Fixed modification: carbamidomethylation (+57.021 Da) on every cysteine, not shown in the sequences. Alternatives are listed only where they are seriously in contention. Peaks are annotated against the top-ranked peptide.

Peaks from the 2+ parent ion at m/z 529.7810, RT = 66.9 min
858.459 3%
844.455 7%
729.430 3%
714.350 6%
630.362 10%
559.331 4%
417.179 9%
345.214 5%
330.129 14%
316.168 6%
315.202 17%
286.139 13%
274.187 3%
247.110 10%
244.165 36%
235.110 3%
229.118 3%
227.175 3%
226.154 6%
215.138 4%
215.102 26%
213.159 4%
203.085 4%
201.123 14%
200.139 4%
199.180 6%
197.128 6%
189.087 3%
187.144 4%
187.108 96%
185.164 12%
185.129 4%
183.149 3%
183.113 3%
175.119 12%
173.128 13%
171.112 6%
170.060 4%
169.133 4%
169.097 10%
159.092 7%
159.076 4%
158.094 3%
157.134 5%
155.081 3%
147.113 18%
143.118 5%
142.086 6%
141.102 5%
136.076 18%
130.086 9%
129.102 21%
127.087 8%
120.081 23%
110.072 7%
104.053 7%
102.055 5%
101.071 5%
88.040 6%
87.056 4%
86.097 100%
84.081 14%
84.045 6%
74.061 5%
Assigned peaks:
m/z 84.081: immonium K-NH3
m/z 86.097: immonium L/I
m/z 88.040: a1
m/z 104.053: immonium M
m/z 129.102: y1-H2O
m/z 130.086: y1-NH3
m/z 141.102: AP-CO internal
m/z 143.118: VA-CO internal
m/z 147.113: y1
m/z 157.134: IA-CO internal
m/z 169.097: AP internal
m/z 171.112: VA internal
m/z 185.129: IA internal
m/z 187.108: a2
m/z 203.085: AM internal
m/z 215.102: b2
m/z 226.154: y2-H2O
m/z 244.165: y2
m/z 286.139: DVA internal
m/z 315.202: y3
m/z 316.168: AMI internal
m/z 330.129: b3
m/z 417.179: DVAM internal
m/z 559.331: y5
m/z 630.362: y6
m/z 729.430: y7
m/z 844.455: y8
Candidates, best first:
1) DVDVAMIAPK: firm
Chemical formula: C46H79N11O15S; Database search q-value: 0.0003; Measured neutral mass: 1057.547 Da; Stretches of unproven order: D1-V2, M6-I7

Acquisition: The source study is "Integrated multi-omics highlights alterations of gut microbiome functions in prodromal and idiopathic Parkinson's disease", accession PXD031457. Experimental condition: organism: human gut metagenome; material: feces. The digesting enzyme was trypsin. Acquisition instrument: Q Exactive HF.